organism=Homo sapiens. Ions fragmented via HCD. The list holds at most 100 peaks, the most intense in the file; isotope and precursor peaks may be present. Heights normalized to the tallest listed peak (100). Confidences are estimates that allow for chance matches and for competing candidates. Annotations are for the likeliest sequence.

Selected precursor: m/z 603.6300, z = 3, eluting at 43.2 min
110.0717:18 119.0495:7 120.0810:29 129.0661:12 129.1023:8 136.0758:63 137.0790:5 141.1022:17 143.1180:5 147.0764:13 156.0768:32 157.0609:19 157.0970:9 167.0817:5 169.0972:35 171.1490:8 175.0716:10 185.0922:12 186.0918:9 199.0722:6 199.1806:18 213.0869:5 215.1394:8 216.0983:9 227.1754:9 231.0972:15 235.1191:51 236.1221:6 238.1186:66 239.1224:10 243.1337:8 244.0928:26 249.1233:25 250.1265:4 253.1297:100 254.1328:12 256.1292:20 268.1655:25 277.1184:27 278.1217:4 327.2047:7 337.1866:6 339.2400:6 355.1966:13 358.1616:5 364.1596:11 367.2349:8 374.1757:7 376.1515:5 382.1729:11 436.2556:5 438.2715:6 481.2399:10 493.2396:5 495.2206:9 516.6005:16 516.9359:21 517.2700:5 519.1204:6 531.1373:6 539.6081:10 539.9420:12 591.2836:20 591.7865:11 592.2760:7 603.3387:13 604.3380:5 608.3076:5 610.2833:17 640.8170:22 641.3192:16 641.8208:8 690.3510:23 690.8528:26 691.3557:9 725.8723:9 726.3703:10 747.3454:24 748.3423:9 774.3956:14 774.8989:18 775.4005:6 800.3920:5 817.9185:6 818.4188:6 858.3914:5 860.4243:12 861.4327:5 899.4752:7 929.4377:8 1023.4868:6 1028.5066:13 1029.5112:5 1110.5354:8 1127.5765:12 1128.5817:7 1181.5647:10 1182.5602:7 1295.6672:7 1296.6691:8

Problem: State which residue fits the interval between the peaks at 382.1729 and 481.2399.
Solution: A residue mass of 99.0684, that of valine (V), matches the observed gap of 99.0670.

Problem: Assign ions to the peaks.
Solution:
- y1 +H, 156.0768
- y2 +P, 253.1297
- y3 +Q[Deamidated], 382.1729
- y4 +V, 481.2399
- y5 +E, 610.2833
- y6 +H, 747.3454
- y6 2+, 374.1757
- y7 +L, 860.4243
- y8 +Y, 1023.4868
- y9 +S, 1110.5354
- y10 +A, 1181.5647
- y10 2+, 591.2836
- y11 2+ +V, 640.8170
- y12 2+ +V, 690.3510
- y13 2+ +A, 725.8723
- y14 2+ +P, 774.3956
- y14 3+, 516.6005
- y15 2+ +S, 817.9185
- b2 +SS, 175.0716
- y2-H2O, 235.1191
- y3-H2O, 364.1596
- y5-H2O, 592.2760
- b2-H2O, 157.0609
- b3-H2O, 244.0928
- a2, 147.0764
- internal-SPA-H2O, 238.1186
- internal-SPA, 256.1292
- internal-PAV, 268.1655
- internal-SPAV, 355.1966
- internal-EVQ[Deamidated], 358.1616
- internal-PAVV, 367.2349
- internal-PAVVA, 438.2715
- internal-HEVQ[Deamidated], 495.2206
- imm(H), 110.0717
- imm(Y), 136.0758
- imm(Y) M+1, 137.0790
- y2-H2O M+1, 236.1221
- internal-SPA-H2O M+1, 239.1224
- y2 M+1, 254.1328
- y14 3+ M+1, 516.9359
- y14 3+ M+2, 517.2700
- y10 2+ M+1, 591.7865
- y11 2+ M+1, 641.3192
- y11 2+ M+2, 641.8208
- y12 2+ M+1, 690.8528
- y12 2+ M+2, 691.3557
- y13 2+ M+1, 726.3703
- y6 M+1, 748.3423
- y14 2+ M+1, 774.8989
- y14 2+ M+2, 775.4005
- y15 2+ M+1, 818.4188
- y7 M+1, 861.4327
- y10 M+1, 1182.5602

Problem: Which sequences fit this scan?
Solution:
1. SSSPAVVASYLHEVQ[Deamidated]PH 99%